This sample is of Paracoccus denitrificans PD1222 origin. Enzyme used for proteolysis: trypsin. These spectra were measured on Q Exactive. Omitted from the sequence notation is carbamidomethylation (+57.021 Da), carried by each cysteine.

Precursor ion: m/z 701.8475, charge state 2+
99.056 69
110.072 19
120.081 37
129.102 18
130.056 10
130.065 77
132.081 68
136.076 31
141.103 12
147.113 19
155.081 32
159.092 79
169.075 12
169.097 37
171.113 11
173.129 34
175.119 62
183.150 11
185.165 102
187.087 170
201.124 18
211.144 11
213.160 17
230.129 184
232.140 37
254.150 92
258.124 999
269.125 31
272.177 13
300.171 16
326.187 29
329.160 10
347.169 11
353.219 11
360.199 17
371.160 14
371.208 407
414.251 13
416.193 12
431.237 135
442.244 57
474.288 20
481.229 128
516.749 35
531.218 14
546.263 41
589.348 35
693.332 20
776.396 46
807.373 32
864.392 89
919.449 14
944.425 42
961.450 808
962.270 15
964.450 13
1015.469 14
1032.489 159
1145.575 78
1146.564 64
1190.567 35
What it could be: {"AWLAPGNFDAQGR": "secure"}
PTMs: none
Theoretical neutral mass: 1401.6789 Da
Error: +1.1 ppm
Bonds covered: 11 of 12
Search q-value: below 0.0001
Protein match: GCN5-related N-acetyltransferase (Pden_2180, A1B428)
Location: 223-235
Species: Paracoccus denitrificans
Order not shown by the fragments: A1-W2
Fragment annotation: {"120.08": "immonium F", "141.10": "int(AP-CO)", "155.08": "int(PG)", "159.09": "immonium W", "169.10": "int(AP)", "175.12": "y(1)", "230.13": "a(2)", "232.14": "y(2)", "258.12": "b(2)", "269.13": "int(PGN)", "272.18": "int(WL-CO)", "300.17": "int(WL)", "347.17": "y(6)^2+", "360.20": "y(3)", "371.21": "b(3)", "414.25": "a(4)", "416.19": "int(PGNF)", "431.24": "y(4)", "442.24": "b(4)", "481.23": "y(9)^2+", "516.75": "y(10)^2+", "531.22": "int(PGNFD)", "546.26": "y(5)", "693.33": "y(6)", "807.37": "y(7)", "864.39": "y(8)", "944.43": "y(9)-NH3", "961.45": "y(9)", "1015.47": "y(10)-NH3", "1032.49": "y(10)", "1145.58": "y(11)"}